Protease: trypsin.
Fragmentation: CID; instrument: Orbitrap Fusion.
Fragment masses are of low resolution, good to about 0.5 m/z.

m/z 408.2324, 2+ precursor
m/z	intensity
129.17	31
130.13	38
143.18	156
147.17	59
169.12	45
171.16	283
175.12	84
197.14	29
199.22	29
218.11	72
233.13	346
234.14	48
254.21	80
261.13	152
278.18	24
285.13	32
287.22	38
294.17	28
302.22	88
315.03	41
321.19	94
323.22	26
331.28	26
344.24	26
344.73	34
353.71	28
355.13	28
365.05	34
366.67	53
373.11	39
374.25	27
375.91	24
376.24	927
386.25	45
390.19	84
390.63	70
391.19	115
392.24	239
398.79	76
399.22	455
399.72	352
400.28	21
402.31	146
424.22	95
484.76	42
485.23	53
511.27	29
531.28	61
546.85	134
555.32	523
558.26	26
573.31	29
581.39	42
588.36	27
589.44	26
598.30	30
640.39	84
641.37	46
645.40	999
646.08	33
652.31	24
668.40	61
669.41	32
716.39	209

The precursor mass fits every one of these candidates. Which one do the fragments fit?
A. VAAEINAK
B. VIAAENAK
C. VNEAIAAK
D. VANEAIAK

D, peptide VANEAIAK. Count the b and y ions that match: 10 for A, 8 for B, 6 for C and 13 for D.

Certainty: high, 99%
Assigned peaks: 129.17 y1-H2O | 130.13 y1-NH3 | 143.18 a2 | 147.17 y1 | 171.16 b2 | 218.11 y2 | 285.13 b3 | 331.28 y3 | 386.25 a4 | 399.22 prec-H2O²⁺ | 402.31 y4 | 485.23 b5 | 531.28 y5 | 581.39 b6-NH3 | 598.30 b6 | 645.40 y6 | 652.31 b7-NH3 | 669.41 b7 | 716.39 y7